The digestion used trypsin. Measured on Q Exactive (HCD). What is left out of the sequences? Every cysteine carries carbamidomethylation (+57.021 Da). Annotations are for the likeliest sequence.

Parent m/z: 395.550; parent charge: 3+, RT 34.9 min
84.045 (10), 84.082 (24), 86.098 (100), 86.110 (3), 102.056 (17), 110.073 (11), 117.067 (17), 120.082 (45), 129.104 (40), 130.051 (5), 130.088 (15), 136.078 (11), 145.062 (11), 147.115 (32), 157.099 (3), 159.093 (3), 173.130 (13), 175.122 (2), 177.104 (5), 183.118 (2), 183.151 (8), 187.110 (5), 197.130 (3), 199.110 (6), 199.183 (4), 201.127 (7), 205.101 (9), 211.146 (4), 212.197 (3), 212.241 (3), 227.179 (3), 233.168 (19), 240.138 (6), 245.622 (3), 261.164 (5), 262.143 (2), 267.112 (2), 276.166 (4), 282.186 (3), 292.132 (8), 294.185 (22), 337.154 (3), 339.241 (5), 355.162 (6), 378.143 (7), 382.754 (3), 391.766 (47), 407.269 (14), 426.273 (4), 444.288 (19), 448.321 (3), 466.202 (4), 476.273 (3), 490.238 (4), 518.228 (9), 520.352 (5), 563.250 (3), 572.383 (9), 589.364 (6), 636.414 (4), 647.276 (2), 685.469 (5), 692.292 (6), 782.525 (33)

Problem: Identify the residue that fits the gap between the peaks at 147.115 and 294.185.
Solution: That is a gap of 147.070, so it matches phenylalanine (F) (residue mass 147.068).

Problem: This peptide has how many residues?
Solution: It contains 9 residues.

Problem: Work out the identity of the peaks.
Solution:
| m/z | ion |
|---|---|
| 147.115 | y1 |
| 294.185 | y2 |
| 407.269 | y3 |
| 520.352 | y4 |
| 129.104 | y1-H2O |
| 130.088 | y1-NH3 |
| 240.138 | b2-H2O |
| 355.162 | b3-H2O |
| 518.228 | b4-H2O |
| 647.276 | b5-H2O |
| 102.056 | a1 |
| 84.045 | imm E-H2O |
| 84.082 | imm K-NH3 |
| 86.098 | imm L/I |
| 120.082 | imm F |
| 136.078 | imm Y |

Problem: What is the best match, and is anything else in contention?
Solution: EKDYEILFK
Certainty: very high, 99%
Also possible: none found

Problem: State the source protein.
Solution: Gamma-glutamyl hydrolase (GGH, Q92820), residues 80 to 88.

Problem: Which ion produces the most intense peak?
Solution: The signal at m/z 86.098 is annotated imm L/I: the immonium ion of leucine or isoleucine.

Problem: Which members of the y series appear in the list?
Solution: y1, y2, y3 and y4.